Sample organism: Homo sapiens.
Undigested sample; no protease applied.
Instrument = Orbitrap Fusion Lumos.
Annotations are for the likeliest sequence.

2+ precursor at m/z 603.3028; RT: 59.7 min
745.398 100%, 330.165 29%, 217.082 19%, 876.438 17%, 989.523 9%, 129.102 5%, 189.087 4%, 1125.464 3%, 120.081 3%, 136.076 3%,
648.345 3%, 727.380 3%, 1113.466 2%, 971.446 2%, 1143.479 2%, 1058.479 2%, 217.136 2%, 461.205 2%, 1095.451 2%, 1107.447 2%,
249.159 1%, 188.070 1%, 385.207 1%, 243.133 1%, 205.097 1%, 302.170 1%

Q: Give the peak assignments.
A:
- 189.087: a(2)+
- 205.097: y(1)+
- 217.082: b(2)+
- 243.133: int. EL
- 302.170: a(3)+
- 330.165: b(3)+
- 461.205: b(4)+
- 648.345: y(5)+
- 727.380: y(6)-H2O+
- 745.398: y(6)+
- 876.438: y(7)+
- 989.523: y(8)+

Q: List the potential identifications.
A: SELMPSSRLW (99%)